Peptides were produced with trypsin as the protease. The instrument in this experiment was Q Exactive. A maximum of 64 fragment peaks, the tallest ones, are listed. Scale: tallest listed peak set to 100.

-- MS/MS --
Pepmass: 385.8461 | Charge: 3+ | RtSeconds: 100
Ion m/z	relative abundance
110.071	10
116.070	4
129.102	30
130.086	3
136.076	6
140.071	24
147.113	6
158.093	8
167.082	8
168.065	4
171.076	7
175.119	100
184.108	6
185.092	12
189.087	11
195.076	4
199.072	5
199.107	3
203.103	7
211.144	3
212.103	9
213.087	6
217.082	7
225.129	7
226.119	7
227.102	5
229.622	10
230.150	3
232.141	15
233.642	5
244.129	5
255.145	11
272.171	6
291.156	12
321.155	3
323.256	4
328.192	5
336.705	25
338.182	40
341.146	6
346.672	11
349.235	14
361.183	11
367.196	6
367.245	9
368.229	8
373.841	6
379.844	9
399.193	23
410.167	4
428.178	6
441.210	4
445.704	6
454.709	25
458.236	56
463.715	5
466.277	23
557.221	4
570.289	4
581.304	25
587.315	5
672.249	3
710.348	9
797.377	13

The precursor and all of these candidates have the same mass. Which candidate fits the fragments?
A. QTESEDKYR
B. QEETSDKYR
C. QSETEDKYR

A

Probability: 0.99
Peak annotations:
- 175.12: y1
- 338.18: y2
- 466.28: y3
- 233.64: y3++
- 581.30: y4
- 291.16: y4++
- 710.35: y5
- 797.38: y6
- 399.19: y6++
- 463.72: y7++
- 158.09: y1-NH3
- 321.16: y2-NH3
- 225.13: y3-NH3++
- 346.67: y5-H2O++
- 454.71: y7-H2O++
- 212.10: b2-H2O
- 213.09: b2-NH3
- 341.15: b3-H2O
- 428.18: b4-H2O
- 557.22: b5-H2O
- 672.25: b6-H2O
- 379.84: p-H2O+++
- 189.09: int. ES-CO
- 199.07: int. ES-H2O
- 217.08: int. ES
- 244.13: int. DK
- 136.08: immonium Y